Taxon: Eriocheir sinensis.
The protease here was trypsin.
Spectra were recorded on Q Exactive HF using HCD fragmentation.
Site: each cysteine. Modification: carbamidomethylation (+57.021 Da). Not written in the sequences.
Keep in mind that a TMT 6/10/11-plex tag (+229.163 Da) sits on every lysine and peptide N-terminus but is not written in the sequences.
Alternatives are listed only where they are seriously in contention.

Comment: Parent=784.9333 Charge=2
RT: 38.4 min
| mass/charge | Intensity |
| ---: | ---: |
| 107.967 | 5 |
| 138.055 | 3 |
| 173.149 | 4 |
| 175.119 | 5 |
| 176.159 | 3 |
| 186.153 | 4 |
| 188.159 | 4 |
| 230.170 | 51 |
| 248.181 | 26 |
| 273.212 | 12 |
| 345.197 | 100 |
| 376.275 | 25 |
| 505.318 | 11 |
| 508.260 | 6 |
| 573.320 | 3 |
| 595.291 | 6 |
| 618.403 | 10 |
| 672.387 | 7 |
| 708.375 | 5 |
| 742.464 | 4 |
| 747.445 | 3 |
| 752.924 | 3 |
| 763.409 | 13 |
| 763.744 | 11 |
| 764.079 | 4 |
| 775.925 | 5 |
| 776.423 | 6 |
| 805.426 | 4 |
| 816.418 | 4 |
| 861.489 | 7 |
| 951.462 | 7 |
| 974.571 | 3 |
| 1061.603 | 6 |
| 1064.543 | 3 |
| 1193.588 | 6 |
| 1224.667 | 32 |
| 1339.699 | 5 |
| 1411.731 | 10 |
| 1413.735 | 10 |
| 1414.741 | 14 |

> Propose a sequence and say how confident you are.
{"N(deam)YSINELEK": 0.99}

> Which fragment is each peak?
376.275 (y1) | 505.318 (y2) | 618.403 (y3) | 747.445 (y4) | 861.489 (y5) | 974.571 (y6) | 1061.603 (y7) | 1224.667 (y8) | 345.197 (b1) | 508.260 (b2) | 595.291 (b3) | 708.375 (b4) | 951.462 (b6) | 1064.543 (b7) | 1193.588 (b8) | 775.925 (prec-H2O 2+) | 776.423 (prec-NH3 2+) | 230.170 (cleaved tag)

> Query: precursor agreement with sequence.
The deviation from the calculated m/z of 784.9322 is +1.3 ppm.

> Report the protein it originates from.
glutamate dehydrogenase [NAD(P)(+)] (G3M5H4), residues 197 to 205.

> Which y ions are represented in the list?
y1, y2, y3, y4, y5, y6, y7 and y8.